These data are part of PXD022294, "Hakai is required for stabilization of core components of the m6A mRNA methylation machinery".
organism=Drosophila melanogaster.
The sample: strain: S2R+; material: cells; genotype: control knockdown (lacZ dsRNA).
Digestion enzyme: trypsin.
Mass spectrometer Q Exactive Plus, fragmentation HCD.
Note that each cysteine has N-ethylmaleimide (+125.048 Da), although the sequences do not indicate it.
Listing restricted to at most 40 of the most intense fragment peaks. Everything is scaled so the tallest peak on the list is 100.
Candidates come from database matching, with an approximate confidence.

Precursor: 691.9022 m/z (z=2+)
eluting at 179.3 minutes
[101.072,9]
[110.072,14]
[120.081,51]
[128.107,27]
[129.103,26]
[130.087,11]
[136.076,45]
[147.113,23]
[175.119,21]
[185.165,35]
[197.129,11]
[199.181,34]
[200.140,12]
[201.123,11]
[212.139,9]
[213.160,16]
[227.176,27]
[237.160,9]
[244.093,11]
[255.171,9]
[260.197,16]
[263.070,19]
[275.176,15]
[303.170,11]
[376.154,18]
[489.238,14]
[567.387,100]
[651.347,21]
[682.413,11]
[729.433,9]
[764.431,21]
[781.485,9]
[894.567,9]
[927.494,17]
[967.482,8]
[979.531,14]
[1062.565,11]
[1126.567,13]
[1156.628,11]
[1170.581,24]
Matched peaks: 147.113 = y1, 260.197 = y2, 567.387 = y5, 682.413 = y6, 781.485 = y7, 894.567 = y8, 1156.628 = y10, 227.176 = b2, 489.238 = b4, 129.103 = y1-H2O, 130.087 = y1-NH3, 199.181 = a2, 376.154 = internal IDM(ox)
Suggested sequence: LIDM(ox)LVDPPILK [0.99]
Modifications: oxidation on M4 | Formula: C64H111N13O18S | Calculated mass: 1381.7891 Da | Mass error: +0.6 ppm | Intensity explained: 40% | Bond coverage: 7 of 11 | Taxon: Drosophila melanogaster | Residues the ladder does not order: D3-M4, P8-I10